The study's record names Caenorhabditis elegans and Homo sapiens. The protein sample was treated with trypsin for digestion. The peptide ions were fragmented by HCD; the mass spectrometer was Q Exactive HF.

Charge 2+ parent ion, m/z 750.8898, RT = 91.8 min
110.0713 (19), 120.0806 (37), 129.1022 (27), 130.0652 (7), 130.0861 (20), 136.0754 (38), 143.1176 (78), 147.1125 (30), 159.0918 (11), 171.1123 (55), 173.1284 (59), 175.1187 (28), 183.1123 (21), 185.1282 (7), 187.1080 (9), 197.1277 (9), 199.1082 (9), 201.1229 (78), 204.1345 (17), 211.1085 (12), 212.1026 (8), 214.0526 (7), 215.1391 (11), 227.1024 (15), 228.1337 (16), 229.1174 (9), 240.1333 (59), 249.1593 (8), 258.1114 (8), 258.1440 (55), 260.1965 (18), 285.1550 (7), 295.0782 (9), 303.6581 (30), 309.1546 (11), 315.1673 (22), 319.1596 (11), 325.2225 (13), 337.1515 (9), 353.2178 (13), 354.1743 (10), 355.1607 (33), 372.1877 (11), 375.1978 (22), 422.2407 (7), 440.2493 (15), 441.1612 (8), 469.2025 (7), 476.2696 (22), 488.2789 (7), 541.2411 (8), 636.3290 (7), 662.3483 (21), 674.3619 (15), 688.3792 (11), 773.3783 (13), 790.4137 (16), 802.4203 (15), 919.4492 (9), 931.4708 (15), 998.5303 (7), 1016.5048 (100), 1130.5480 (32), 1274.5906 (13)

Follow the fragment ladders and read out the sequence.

Precursor m/z 750.8898, charge 2+, neutral mass 1499.765 Da.

We read the y series from the C-terminus, starting from water plus a proton (19.018):
y1 147.1125: +128.0947 = K
y2 260.1965: +113.0840 = L/I
y4 476.2696: +216.0731 = tentatively D + T, or E + S, order unknown
y5 662.3483: +186.0787 = W
y6 790.4137: +128.0654 = Q
y7 919.4492: +129.0355 = E
y8 1016.5048: +97.0556 = P
y9 1130.5480: +114.0432 = N
Beyond the last y ion, up to the whole peptide (MH+): 370.22 = residues not identified by this step

Stepping through the b ions from the N-terminus, beginning from a proton (1.007):
b2 171.1123: +170.1050 = tentatively A + V, or G + L/I, order unknown
b3 258.1440: +87.0317 = S

Joining the ladders at b 258.1440 and y 1130.5480: 113.09 = L/I

So far the sequence reads [170.1050 Da]SLNPEQW[216.0731 Da]LK, with masses in place of the unread parts. Read L as L or I.

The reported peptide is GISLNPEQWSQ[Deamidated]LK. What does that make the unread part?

- GI: calculated 170.106, observed 170.1050
- SQ[Deamidated]: calculated 216.075, observed 216.0731
Its calculated mass is 1499.762 Da, and the precursor gives 1499.765.

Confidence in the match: secure
Assignments: 129.10 = y1-H2O; 130.09 = y1-NH3; 143.12 = a2; 147.11 = y1; 159.09 = immonium W; 171.11 = b2; 173.13 = internal-IS-CO; 183.11 = internal-IS-H2O; 199.11 = internal-PE-CO; 201.12 = internal-IS; 212.10 = internal-NP; 227.10 = internal-PE; 228.13 = internal-LN; 240.13 = b3-H2O; 258.14 = b3; 260.20 = y2; 315.17 = internal-SLN; 337.15 = internal-PEQ-H2O; 353.22 = b4-H2O; 355.16 = internal-PEQ; 469.20 = internal-NPEQ; 476.27 = y4; 541.24 = internal-PEQW; 662.35 = y5; 773.38 = y6-NH3; 790.41 = y6; 919.45 = y7; 1016.50 = y8; 1130.55 = y9